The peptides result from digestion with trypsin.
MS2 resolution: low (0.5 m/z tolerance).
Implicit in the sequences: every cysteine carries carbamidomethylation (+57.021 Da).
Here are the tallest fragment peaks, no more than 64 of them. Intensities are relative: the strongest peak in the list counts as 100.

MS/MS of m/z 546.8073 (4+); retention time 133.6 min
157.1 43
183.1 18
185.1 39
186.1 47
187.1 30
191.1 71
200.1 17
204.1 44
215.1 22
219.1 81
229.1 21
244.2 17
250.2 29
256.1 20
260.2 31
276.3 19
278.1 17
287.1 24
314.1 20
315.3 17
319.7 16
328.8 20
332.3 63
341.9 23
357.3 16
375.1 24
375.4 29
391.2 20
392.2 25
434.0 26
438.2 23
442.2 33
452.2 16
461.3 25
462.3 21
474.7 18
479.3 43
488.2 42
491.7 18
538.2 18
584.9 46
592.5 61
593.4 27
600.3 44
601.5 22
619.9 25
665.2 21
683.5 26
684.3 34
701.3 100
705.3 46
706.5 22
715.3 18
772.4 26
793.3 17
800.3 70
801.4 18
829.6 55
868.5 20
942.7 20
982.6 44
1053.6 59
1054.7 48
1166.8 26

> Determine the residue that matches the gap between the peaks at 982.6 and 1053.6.
The peaks are 71.0 apart, matching alanine (A) with residue mass 71.0.

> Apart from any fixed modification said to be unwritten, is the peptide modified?
None.

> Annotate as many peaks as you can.
y2 (204.1); y3 (332.3); y4 (479.3); y5 (592.5); y6 (705.3); y7 (868.5); y8 (982.6); y9 (1053.6); y10 (1166.8); y14²⁺ (793.3); b3 (357.3); b5 (600.3); b6 (701.3); b8²⁺ (474.7); y2-H2O (186.1); y4-H2O (461.3); b6-NH3 (684.3); a7 (772.4); y5+i (593.4); y6+i (706.5); y9+i (1054.7)

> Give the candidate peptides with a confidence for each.
KLDQDTVFALANYILFKGK
P(correct): 99%

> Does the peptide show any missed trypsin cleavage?
2 missed: after K1 and K17.

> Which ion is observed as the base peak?
At m/z 701.3: b6, corresponding to the first 6 residues (KLDQDT), charge 1+.

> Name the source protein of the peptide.
Alpha-1-antitrypsin 1-1 (Serpina1a, P07758), residues 193 to 211; the same sequence is also encoded elsewhere (other genes: 2).